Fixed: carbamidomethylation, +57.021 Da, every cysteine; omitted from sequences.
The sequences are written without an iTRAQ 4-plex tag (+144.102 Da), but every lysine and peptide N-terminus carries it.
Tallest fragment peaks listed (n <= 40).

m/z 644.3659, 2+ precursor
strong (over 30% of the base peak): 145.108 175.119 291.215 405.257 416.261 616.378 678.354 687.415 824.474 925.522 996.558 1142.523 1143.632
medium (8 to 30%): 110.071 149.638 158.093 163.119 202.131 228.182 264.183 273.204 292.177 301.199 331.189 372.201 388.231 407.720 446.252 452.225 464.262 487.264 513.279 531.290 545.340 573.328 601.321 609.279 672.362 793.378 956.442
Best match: FATHAAALSVR (99%)
Modified residues: only the fixed ones | Formula: C55[13C]3H94N17[15N]O15 | Monoisotopic mass: 1286.7217 Da | Mass error: -3.5 ppm | Backbone bonds with an ion: 8 of 10 | Organism: Mus musculus | Measured neutral mass: 1286.717 Da | Residues the ladder does not order: L8-V10
Peaks accounted for:
145.108 → tag ion
687.415 → y7
175.119 → y1
824.474 → y8
996.558 → y10
616.378 → y6
925.522 → y9
446.252 → b3-H2O
292.177 → b1
110.071 → imm H
464.262 → b3
372.201 → b6(2+)
573.328 → a4
407.720 → b7(2+)
158.093 → y1-NH3
601.321 → b4
545.340 → y5
264.183 → a1
672.362 → b5

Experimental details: Organism(s): Mus musculus. The peptides come from proteins digested with trypsin. Acquisition was done on Q Exactive.